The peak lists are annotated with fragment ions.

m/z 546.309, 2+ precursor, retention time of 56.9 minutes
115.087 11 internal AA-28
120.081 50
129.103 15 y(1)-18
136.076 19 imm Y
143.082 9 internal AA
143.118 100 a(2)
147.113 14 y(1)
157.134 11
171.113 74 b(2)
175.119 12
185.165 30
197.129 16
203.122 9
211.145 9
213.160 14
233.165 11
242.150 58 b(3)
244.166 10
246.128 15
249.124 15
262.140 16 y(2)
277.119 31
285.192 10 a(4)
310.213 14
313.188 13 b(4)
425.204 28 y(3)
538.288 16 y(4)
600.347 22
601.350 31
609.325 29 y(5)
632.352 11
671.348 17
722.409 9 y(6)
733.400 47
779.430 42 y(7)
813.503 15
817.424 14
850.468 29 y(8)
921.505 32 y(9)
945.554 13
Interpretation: GLAAGIALYDK
Assignment confidence: near certain
Other possibilities: none close
PTMs: none | Elemental formula: C50H82N12O15 | Cleavages seen: 9 of 10 | Protein match: Tetratricopeptide repeat protein 22 (TTC22, Q5TAA0) | Protein's organism: Homo sapiens | Precursor neutral mass: 1090.603 Da

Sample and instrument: Sample source (organism): Homo sapiens. Peptides were produced with trypsin as the protease. Fragmentation used: HCD.